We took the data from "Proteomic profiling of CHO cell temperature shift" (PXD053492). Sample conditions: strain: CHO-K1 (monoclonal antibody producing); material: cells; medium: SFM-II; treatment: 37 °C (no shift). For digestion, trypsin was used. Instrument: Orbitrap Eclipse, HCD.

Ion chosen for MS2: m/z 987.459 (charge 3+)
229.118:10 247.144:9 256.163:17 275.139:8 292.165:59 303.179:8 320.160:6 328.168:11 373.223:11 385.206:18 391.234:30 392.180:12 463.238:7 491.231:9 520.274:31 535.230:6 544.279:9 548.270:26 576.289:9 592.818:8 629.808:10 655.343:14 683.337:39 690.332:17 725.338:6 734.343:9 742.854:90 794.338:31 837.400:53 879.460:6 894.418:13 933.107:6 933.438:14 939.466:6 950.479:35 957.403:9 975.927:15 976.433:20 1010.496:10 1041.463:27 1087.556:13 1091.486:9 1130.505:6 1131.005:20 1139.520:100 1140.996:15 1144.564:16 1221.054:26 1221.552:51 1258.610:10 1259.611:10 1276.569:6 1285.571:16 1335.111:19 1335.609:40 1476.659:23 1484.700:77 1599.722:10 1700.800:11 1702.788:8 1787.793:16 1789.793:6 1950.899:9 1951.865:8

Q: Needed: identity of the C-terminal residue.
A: Arginine, written R.

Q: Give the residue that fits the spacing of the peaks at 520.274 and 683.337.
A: The gap is 163.063, which matches tyrosine (Y), residue mass 163.063.

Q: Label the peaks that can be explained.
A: 229.118 (int. VE), 275.139 (b2-NH3+), 292.165 (b2+), 303.179 (y2+), 328.168 (int. PVM), 373.223 (b3-H2O+), 391.234 (b3+), 392.180 (int. VEY), 491.231 (int. YPVM), 520.274 (b4+), 535.230 (int. IFNC[Carbamidomethyl]), 544.279 (y8++), 576.289 (y4+), 629.808 (y10++), 655.343 (a5+), 683.337 (b5+), 690.332 (y5+), 734.343 (y12-NH3++), 742.854 (y12++), 837.400 (y6+), 879.460 (b7+), 894.418 (y15++), 933.107 (y23+++), 933.438 (y23+++ isotope), 950.479 (y7+), 975.927 (y16++), 976.433 (y16++ isotope), 1010.496 (b8+), 1041.463 (y17++), 1087.556 (y8+), 1130.505 (y19-H2O++), 1131.005 (y19-NH3++), 1139.520 (y19++), 1144.564 (y9+), 1221.054 (y20++), 1221.552 (y20++ isotope), 1258.610 (y10+), 1259.611 (y10+ isotope), 1276.569 (y21-H2O++), 1285.571 (y21++), 1335.111 (y22++), 1335.609 (y22++ isotope), 1476.659 (b12+), 1484.700 (y12+), 1599.722 (y13+), 1700.800 (y14+), 1702.788 (b14+), 1787.793 (y15+), 1950.899 (y16+)

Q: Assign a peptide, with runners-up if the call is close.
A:
* YKVEYPVMYSTDPENGHIFNC[Carbamidomethyl]IQR (prob. 99%)